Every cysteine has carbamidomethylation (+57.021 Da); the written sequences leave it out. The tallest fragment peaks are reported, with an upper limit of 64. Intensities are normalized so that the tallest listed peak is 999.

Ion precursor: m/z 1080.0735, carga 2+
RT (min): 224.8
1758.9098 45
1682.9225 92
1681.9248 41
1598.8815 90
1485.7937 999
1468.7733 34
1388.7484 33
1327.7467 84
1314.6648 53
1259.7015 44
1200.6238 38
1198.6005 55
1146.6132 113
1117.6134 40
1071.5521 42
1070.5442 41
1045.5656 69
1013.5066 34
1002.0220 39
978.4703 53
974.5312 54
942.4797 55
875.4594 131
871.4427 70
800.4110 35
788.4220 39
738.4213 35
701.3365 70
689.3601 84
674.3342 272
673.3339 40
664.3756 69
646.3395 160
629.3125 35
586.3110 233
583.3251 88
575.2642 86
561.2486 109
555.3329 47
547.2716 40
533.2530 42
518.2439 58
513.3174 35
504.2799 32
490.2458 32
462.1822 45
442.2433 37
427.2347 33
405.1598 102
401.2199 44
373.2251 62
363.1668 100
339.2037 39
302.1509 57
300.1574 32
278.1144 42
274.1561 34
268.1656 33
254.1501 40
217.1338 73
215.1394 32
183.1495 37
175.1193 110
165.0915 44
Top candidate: VGPFCIPELTAVSVGQTLDR, 0.90
Mods: only the fixed ones
Formula: C95H155N25O30S
Error: +10.7 ppm
Bonds covered: 15 of 19
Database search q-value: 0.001
Precursor neutral mass: 2158.132 Da
Fragment assignments: 175.1193 y1 +R | 504.2799 y4 +TLD | 689.3601 y6 +GQ | 788.4220 y7 +V | 875.4594 y8 +S | 974.5312 y9 +V | 1045.5656 y10 +A | 1146.6132 y11 +T | 1259.7015 y12 +L | 1388.7484 y13 +E | 1485.7937 y14 +P | 1598.8815 y15 +I | 1758.9098 y16 +C | 1002.0220 y18++ +PF | 254.1501 b3 +VGP | 401.2199 b4 +F | 561.2486 b5 +C | 674.3342 b6 +I | 1013.5066 b9 +PEL | 1468.7733 y14-NH3 | 871.4427 y16-NH3++ | 373.2251 a4 | 533.2530 a5 | 646.3395 a6 | 1071.5521 precursor-NH3++ | 215.1394 int LT | 302.1509 int GPF | 405.1598 int PFC | 462.1822 int GPFC | 518.2439 int PFCI

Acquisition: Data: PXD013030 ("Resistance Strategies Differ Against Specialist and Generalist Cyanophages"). Experimental condition: organism: Synechococcus; treatment: cyanophage infection. Protease: trypsin. Spectra were recorded on Q Exactive using HCD fragmentation.